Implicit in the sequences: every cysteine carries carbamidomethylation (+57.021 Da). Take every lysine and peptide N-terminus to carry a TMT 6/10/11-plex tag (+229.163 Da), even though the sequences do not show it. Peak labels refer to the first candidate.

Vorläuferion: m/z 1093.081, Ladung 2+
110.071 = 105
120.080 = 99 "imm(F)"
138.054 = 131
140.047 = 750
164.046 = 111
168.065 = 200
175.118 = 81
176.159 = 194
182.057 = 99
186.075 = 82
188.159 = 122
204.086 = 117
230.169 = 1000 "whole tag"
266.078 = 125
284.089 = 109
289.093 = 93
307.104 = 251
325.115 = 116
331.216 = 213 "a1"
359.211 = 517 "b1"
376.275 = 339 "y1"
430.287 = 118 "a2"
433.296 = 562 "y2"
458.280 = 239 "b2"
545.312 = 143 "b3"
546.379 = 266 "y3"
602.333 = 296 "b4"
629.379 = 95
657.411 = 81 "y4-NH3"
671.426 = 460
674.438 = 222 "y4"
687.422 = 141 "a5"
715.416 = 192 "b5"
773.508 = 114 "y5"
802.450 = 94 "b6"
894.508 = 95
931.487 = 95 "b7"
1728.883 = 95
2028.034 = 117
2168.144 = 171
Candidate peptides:
  EVSGISECSSFVQIGK | almost certain
Formula: C89[13C]8H159N21[15N]2O31S; Theoretical neutral mass: 2184.1502 Da; Share of listed intensity explained: 56%; Bond coverage: 12 of 15; Organism: Nematostella vectensis

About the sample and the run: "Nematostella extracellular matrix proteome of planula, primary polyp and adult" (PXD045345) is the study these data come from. This sample is of Nematostella vectensis origin. The sample: material: decellularized mesoglea (extracellular matrix). Enzymatic digestion was performed using trypsin. The experiment used Q Exactive as its mass spectrometer.